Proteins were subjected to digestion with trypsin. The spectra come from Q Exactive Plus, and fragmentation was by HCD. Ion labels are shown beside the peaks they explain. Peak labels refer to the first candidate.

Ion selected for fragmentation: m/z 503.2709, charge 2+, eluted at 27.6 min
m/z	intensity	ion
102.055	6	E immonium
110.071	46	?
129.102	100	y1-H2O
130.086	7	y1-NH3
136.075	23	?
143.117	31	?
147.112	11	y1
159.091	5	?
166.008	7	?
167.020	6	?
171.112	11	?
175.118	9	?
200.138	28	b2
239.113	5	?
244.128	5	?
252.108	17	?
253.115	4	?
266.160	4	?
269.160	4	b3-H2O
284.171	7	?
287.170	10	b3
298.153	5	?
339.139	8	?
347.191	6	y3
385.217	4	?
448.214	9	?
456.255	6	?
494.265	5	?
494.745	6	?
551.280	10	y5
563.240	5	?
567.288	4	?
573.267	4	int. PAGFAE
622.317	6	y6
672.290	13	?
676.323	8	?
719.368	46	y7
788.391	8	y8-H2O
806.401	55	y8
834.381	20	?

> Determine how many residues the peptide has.
Peptide length = 10 residues.

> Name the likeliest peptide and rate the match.
AKSPAGFAEK [firm, 99%]

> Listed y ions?
y1, y3, y5, y6, y7 and y8.

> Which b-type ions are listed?
b2 and b3.